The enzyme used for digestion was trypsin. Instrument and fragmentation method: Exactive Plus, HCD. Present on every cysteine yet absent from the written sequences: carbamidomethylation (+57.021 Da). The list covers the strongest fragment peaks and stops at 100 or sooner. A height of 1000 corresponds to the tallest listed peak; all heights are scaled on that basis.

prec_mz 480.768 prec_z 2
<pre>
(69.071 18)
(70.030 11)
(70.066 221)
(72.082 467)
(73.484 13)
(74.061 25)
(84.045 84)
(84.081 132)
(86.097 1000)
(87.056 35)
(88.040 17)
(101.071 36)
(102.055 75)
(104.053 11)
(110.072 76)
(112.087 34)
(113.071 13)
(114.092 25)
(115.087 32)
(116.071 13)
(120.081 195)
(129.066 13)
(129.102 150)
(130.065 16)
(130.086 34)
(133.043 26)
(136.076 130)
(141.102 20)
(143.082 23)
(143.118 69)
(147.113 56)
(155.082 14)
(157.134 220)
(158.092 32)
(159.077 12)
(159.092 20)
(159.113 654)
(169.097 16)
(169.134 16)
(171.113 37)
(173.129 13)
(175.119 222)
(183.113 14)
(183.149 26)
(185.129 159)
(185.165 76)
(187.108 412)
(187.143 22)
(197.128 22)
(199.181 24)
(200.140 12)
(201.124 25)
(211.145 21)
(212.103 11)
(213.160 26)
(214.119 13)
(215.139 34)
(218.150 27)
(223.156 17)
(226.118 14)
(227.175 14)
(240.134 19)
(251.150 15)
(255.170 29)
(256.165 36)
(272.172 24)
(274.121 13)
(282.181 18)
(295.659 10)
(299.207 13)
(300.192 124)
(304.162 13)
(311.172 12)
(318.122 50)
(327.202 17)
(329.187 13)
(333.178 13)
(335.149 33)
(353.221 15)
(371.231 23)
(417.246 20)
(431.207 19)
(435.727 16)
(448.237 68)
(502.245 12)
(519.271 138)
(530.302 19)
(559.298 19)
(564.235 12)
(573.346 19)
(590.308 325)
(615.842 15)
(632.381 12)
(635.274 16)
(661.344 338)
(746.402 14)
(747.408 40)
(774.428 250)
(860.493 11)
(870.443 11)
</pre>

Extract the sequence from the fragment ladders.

The precursor sits at m/z 480.768 with charge 2+, so the neutral mass is 959.521 Da.

y ladder, starting at 19.018 for water plus a proton, read from the C-terminus:
y1 175.119: +156.101 = R
y2 335.149: +160.030 = C(+57.02)
y3 448.237: +113.088 = L/I
y4 519.271: +71.034 = A
y5 590.308: +71.037 = A
y6 661.344: +71.036 = A
y7 774.428: +113.084 = L/I
Last y ion to whole peptide (MH+): 186.10 = a gap (could be S + V, in either order)

For the b series, read from the N-terminus and start from a proton (1.007):
b2 187.108: +186.101 = a gap (could be S + V, in either order)
b3 300.192: +113.084 = L/I
b4 371.231: +71.039 = A

Combined: [186.101 Da]LAAALCR. These steps give only the mass of each gap. Read L as L or I.

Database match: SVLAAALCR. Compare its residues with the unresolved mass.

SV weighs 186.100, for the gap of 186.101.
The peptide's calculated mass is 959.522 Da.

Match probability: 99%
Identified fragments:
72.08 → immonium V
86.10 → immonium L/I
112.09 → immonium R-NH3
115.09 → AA-CO internal
133.04 → immonium C(cam)
143.08 → AA internal
157.13 → LA-CO internal
158.09 → y1-NH3
159.11 → a2
169.10 → b2-H2O
175.12 → y1
185.13 → LA internal
185.17 → VL-CO internal
187.11 → b2
213.16 → VL internal
214.12 → AAA internal
256.17 → LAA internal
274.12 → LC internal
282.18 → b3-H2O
295.66 → y5++
300.19 → b3
318.12 → y2-NH3
327.20 → LAAA internal
335.15 → y2
353.22 → b4-H2O
371.23 → b4
431.21 → y3-NH3
448.24 → y3
502.25 → y4-NH3
519.27 → y4
590.31 → y5
661.34 → y6
774.43 → y7